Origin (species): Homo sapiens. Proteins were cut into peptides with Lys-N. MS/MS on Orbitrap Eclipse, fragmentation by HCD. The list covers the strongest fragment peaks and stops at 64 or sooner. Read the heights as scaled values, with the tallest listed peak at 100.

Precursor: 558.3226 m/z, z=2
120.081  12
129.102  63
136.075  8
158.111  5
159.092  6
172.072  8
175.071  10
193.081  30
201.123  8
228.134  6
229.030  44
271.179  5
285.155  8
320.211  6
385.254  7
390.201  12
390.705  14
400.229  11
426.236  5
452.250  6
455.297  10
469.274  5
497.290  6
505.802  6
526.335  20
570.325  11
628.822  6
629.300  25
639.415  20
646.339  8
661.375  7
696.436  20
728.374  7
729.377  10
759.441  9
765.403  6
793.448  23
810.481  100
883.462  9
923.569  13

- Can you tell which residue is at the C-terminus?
  S (serine).

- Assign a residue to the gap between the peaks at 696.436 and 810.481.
  The gap comes to 114.045. The residue that fits is asparagine (N), residue mass 114.043.

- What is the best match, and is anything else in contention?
  KVQVALGNISS
Posterior probability: 99%

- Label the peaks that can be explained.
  {"internal GN": 172.072, "y2-H2O": 175.071, "y2": 193.081, "internal IS": 201.123, "internal VQ": 228.134, "internal LGN": 285.155, "b6++": 320.211, "b4": 455.297, "b10-NH3++": 497.290, "b10++": 505.802, "b5": 526.335, "b6": 639.415, "b7": 696.436, "b8-NH3": 793.448, "b8": 810.481, "b9": 923.569}